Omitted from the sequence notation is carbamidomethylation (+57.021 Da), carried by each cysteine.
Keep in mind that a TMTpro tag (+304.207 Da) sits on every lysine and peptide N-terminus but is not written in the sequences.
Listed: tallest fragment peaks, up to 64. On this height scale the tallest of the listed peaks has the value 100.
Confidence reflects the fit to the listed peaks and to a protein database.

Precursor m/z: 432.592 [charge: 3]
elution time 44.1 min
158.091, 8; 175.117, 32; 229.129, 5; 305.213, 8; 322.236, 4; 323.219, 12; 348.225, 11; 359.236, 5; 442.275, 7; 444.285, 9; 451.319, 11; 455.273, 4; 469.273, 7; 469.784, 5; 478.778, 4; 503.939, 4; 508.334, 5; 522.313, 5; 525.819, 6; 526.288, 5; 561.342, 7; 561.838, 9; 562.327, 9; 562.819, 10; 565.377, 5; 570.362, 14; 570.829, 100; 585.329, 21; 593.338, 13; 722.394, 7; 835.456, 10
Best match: RLEAYLAR, very strong
Chemical formula: C52[13C]7H99N15[15N]2O15; Intensity explained: 34%; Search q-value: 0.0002; Measured neutral mass: 1294.754 Da
Annotated peaks: 175.117 -> y1, 359.236 -> y3, 522.313 -> y4, 593.338 -> y5, 722.394 -> y6, 835.456 -> y7, 469.273 -> b5^2, 525.819 -> b6^2, 561.342 -> b7^2, 158.091 -> y1-NH3, 229.129 -> y2-NH3, 305.213 -> intact tag, 561.838 -> b7^2 iso1

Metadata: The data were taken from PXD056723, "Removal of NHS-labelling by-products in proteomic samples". Species listed for the study: Homo sapiens and Bos taurus. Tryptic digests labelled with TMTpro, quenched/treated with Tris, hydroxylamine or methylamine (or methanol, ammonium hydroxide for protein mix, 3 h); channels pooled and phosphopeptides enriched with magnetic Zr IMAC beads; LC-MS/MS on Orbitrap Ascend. Recorded for this sample: strain: Expi293; material: cell line tryptic peptides; treatment: Tris quench. The enzyme used for digestion was trypsin. Spectra from Orbitrap Ascend, fragmentation method HCD.